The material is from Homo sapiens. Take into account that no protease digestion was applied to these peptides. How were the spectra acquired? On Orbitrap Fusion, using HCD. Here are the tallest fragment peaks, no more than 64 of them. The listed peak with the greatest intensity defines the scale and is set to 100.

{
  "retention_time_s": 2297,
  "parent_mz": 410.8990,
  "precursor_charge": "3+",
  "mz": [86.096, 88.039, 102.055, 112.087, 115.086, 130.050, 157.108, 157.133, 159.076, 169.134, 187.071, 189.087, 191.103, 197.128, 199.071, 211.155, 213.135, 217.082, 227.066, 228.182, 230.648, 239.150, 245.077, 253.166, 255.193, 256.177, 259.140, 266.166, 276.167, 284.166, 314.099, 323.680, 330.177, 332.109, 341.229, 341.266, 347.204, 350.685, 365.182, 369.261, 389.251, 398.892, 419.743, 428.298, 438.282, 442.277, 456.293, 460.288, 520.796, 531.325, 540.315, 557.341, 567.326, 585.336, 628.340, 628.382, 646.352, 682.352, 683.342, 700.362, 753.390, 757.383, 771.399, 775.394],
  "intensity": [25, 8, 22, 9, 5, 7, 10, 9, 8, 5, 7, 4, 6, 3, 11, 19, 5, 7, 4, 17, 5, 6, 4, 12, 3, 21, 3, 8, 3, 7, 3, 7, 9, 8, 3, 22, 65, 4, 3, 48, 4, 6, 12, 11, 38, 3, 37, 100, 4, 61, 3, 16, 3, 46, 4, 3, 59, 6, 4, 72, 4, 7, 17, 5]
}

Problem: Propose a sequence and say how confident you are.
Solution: RVLSEDAIRTA (firm, 99%)

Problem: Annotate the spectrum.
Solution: 191.103 is y2; 347.204 is y3; 460.288 is y4; 230.648 is y4²⁺; 531.325 is y5; 266.166 is y5²⁺; 646.352 is y6; 323.680 is y6²⁺; 775.394 is y7; 256.177 is b2; 369.261 is b3; 456.293 is b4; 585.336 is b5; 700.362 is b6; 350.685 is b6²⁺; 771.399 is b7; 520.796 is b9²⁺; 330.177 is y3-NH3; 442.277 is y4-H2O; 628.340 is y6-H2O; 757.383 is y7-H2O; 239.150 is b2-NH3; 438.282 is b4-H2O; 567.326 is b5-H2O; 284.166 is b5-H2O²⁺; 682.352 is b6-H2O; 683.342 is b6-NH3; 753.390 is b7-H2O; 228.182 is a2; 341.266 is a3; 428.298 is a4; 557.341 is a5; 159.076 is DA-CO internal; 187.071 is DA internal; 189.087 is SE-CO internal; 199.071 is SE-H2O internal; 217.082 is SE internal; 227.066 is ED-H2O internal; 245.077 is ED internal; 314.099 is SED-H2O internal; 332.109 is SED internal; 341.229 is AIR internal; 86.096 is imm. L/I; 88.039 is imm. D; 102.055 is imm. E; 112.087 is imm. R-NH3

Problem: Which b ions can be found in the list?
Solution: b2, b3, b4, b5, b6, b7 and b9.